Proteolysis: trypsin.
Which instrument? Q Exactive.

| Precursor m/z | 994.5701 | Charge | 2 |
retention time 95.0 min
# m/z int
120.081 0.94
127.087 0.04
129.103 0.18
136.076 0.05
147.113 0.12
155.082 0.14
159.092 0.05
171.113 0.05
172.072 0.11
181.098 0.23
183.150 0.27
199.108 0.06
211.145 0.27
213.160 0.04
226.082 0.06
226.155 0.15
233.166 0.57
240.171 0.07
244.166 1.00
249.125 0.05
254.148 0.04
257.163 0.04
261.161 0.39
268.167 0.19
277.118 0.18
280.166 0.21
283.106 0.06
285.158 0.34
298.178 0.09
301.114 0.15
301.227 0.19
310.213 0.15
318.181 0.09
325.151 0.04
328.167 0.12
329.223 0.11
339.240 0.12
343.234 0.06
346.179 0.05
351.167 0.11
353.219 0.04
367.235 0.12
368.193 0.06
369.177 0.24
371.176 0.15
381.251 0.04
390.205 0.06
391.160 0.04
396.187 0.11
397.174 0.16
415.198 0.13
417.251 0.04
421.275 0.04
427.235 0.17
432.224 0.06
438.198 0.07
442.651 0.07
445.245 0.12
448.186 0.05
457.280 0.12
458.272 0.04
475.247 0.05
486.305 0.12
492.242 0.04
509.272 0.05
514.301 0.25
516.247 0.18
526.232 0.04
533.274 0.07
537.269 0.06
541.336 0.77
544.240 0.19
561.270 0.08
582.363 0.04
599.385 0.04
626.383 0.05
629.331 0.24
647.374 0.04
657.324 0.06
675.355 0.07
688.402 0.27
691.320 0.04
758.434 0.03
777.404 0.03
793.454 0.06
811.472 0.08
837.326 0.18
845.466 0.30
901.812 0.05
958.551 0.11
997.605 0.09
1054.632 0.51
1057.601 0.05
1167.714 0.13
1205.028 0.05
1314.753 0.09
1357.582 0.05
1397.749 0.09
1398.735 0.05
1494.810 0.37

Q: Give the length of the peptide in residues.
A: A total of 18 residues.

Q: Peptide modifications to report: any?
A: Nope.

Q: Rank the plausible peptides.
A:
  LFENGLFIGPIVFPTVPK - high, 99%

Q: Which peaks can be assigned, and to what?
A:
* 244.166 = y2+
* 120.081 = imm F
* 541.336 = y5+
* 233.166 = a2+
* 1054.632 = y10+
* 261.161 = b2+
* 285.158 = internal NGL
* 688.402 = y6+
* 280.166 = internal PTV-H2O
* 268.167 = internal IGP
* 544.240 = b5-NH3+
* 129.103 = y1-H2O+
* 301.114 = internal ENG
* 310.213 = internal PIV
* 226.155 = y2-H2O+
* 1167.714 = y11+
* 147.113 = y1+
* 367.235 = internal GPIV
* 445.245 = internal VFPT
* 328.167 = internal FPT-H2O
* 457.280 = internal PIVF
* 298.178 = internal PTV
* 318.181 = internal GLF
* 997.605 = y9+
* 561.270 = b5+
* 533.274 = a5+
* 657.324 = b6-NH3+
* 283.106 = internal ENG-H2O
* 390.205 = b3+
* 343.234 = y3+
* 432.224 = internal NGLF
* 448.186 = internal FENG
* 346.179 = internal FPT
* 391.160 = internal FEN
* 381.251 = internal IGPI

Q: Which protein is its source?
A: 8-amino-7-ketopelargonate synthase (HMPREF9195_00876, A0AA87NRD8, Treponema medium), residues 343 to 360.